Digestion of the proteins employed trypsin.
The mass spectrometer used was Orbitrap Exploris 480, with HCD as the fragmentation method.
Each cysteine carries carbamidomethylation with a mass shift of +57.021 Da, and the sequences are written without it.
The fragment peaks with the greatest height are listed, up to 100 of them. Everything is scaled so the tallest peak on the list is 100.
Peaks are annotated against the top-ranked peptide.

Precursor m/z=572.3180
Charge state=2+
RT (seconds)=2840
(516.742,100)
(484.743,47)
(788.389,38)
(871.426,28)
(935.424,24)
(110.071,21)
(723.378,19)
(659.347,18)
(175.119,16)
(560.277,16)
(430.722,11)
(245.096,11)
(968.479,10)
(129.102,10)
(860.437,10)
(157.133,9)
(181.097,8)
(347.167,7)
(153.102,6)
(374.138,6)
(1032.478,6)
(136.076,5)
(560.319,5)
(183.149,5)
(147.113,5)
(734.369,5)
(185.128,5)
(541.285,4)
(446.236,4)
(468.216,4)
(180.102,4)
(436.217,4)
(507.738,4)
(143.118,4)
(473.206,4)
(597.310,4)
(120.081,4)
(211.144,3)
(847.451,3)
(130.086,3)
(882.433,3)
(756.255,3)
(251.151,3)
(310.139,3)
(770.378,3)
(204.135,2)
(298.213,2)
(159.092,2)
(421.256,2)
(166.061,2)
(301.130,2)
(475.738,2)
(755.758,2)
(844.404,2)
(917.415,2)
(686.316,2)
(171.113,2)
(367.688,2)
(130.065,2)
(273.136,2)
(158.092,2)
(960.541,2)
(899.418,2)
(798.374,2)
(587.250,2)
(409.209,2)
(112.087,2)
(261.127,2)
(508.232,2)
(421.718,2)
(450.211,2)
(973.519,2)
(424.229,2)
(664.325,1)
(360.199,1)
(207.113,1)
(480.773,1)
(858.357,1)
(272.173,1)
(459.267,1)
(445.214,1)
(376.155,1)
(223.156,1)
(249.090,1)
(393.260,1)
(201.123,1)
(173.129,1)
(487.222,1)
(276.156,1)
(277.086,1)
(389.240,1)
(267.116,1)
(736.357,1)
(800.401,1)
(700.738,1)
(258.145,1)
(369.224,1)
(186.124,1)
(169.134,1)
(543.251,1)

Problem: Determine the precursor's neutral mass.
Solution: 1142.621 Da, calculated as (m/z − 1.00728) × 2.

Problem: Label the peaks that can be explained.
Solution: y1+ +R 175.12 | y3+ +GQ 360.20 | y4+ +V 459.27 | y5+ +T 560.32 | y6+ +Y 723.38 | y7+ +H 860.44 | y7++ 430.72 | y8+ +I 973.52 | b2+ +GL 171.11 | b4+ +IH 421.26 | y1-NH3+ 158.09 | y7-H2O++ 421.72 | b2-H2O+ 153.10 | a2+ 143.12 | a4+ 393.26 | imm(H) 110.07 | imm(R-NH3) 112.09 | imm(Y) 136.08

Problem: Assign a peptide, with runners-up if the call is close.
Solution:
  GLIHYTVGQR - 99%
Another precursor seems to contribute: IPM(+15.99)EVNVGDR [z=2] - b2+ 211.14 | y3+ 347.17 | y4+ 446.24 | b4+ 487.22 | y5+ 560.28 | y6+ 659.35 | y7+ 788.39 | y8+ 935.42 | y9+ 1032.48